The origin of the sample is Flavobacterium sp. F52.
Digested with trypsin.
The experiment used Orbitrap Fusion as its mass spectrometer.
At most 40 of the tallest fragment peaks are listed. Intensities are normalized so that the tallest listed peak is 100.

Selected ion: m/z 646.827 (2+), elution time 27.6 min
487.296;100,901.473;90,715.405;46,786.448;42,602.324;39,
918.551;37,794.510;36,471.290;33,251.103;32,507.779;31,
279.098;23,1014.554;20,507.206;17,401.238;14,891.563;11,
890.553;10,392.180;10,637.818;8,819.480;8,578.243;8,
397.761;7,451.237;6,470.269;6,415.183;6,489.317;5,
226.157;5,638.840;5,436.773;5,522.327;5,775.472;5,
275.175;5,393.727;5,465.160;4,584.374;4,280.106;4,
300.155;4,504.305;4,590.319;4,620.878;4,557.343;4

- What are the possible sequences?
  DYIDALDPSKR (99%)

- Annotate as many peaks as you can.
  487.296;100 [y4],901.473;90 [y8],715.405;46 [y6],786.448;42 [y7],602.324;39 [y5],
918.551;37 [?],794.510;36 [?],471.290;33 [?],251.103;32 [a2],507.779;31 [y9 2+],
279.098;23 [b2],1014.554;20 [y9],507.206;17 [b4],401.238;14 [?],891.563;11 [?],
890.553;10 [?],392.180;10 [b3],637.818;8 [prec-H2O 2+],819.480;8 [?],578.243;8 [b5],
397.761;7 [?],451.237;6 [y8 2+],470.269;6 [y4-NH3],415.183;6 [int(DALD)],489.317;5 [?],
226.157;5 [?],638.840;5 [?],436.773;5 [?],522.327;5 [?],775.472;5 [?],
275.175;5 [?],393.727;5 [y7 2+],465.160;4 [?],584.374;4 [?],280.106;4 [?],
300.155;4 [int(IDA)],504.305;4 [?],590.319;4 [?],620.878;4 [?],557.343;4 [?]
Apparently also in the isolation window: LRPHTLTVPKPLIPVAGK [z=3] - 471.29 y5, 504.31 b4, 584.37 y6, 794.51 y8, 819.48 b7, 918.55 b8